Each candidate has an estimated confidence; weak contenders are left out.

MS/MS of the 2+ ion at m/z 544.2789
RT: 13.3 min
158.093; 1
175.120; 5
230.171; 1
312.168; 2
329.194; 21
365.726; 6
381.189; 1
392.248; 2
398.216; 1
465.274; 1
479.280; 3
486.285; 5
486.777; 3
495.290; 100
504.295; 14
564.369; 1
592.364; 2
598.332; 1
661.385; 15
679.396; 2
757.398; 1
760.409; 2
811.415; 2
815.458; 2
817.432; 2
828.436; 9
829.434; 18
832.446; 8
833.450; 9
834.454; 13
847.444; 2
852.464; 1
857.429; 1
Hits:
1. (tmtpro)-SSLS(ph)PGR (85%)
2. (tmtpro)-SSIS(ph)PGR (15%)
These differ only by I and L, which have the same mass.
Precursor mass error: +3.4 ppm
Share of listed intensity explained: 60%
Backbone bonds with an ion: 5 of 6
What each peak is (first sequence): 158.093: y(1)-NH3, 175.120: y(1), 312.168: y(3)-NH3, 329.194: y(3), 392.248: b(1), 398.216: y(4)-H3PO4, 479.280: b(2), 495.290: parent-H3PO4++, 564.369: a(3), 592.364: b(3), 598.332: y(6)-H3PO4, 661.385: b(4)-H3PO4, 815.458: b(6)-H3PO4

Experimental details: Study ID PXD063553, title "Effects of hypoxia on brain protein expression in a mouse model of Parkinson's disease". Derived from Mus musculus. The study tests whether chronic continuous hypoxia (11% oxygen) prevents neurodegeneration in a mouse Parkinson's disease model made by intrastriatal injection of alpha-synuclein preformed fibrils, with alpha-synuclein monomer as the control. Substantia nigra proteomes and phosphoproteomes from four groups (monomer or fibril injection, each under normoxia or hypoxia) were quantified by TMTpro multiplexing. Sample conditions: strain: C57BL/6J; material: substantia nigra; extract: phosphopeptide enrichment (Fe-NTA); method: TMTpro multiplex, Orbitrap LC-MS/MS; mixed conditions: alpha-synuclein monomer or preformed fibril injection, normoxia (21% oxygen) or hypoxia (11% oxygen). The protease used was trypsin. The method of fragmentation was HCD.